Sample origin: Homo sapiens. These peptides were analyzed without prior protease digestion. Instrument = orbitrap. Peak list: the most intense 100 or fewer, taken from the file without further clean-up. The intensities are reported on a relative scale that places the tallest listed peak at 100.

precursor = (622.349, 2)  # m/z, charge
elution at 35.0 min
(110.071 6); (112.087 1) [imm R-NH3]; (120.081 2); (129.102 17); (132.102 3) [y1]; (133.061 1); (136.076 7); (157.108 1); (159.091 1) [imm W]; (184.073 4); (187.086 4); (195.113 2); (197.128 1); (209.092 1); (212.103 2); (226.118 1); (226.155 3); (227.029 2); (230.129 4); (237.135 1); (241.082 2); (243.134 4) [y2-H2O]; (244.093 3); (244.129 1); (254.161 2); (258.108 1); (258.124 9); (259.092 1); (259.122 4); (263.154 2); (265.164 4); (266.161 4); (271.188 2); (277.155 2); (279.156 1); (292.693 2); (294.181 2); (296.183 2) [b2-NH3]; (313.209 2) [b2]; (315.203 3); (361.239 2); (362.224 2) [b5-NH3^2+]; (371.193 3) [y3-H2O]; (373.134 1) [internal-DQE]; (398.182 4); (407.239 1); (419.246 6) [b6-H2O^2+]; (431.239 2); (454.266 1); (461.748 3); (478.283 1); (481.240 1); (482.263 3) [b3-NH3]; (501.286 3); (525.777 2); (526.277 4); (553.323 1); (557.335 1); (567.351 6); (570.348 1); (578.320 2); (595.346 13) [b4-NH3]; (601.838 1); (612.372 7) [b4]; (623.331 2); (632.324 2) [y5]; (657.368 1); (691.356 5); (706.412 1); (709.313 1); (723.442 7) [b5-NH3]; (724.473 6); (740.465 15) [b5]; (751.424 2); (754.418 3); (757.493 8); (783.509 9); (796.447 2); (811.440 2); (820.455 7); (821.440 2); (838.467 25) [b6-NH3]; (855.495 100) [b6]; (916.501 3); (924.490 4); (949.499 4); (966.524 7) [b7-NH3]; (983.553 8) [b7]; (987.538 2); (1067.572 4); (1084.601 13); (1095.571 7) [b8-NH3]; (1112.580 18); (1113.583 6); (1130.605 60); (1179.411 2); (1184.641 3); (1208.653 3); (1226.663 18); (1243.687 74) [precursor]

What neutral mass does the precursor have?
The neutral mass is 1242.683 Da, from (m/z − 1.00728) × 2.

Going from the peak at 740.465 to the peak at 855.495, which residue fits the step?
With a residue mass of 115.027, aspartate (D) matches the gap of 115.030.

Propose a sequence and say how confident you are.
RRWLKDQEL
Match probability: 0.99

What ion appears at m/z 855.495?
The annotation at m/z 855.495 is b6, which stands for the first 6 residues (RRWLKD), charge 1+.

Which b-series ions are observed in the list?
b2, b4, b5, b6 and b7.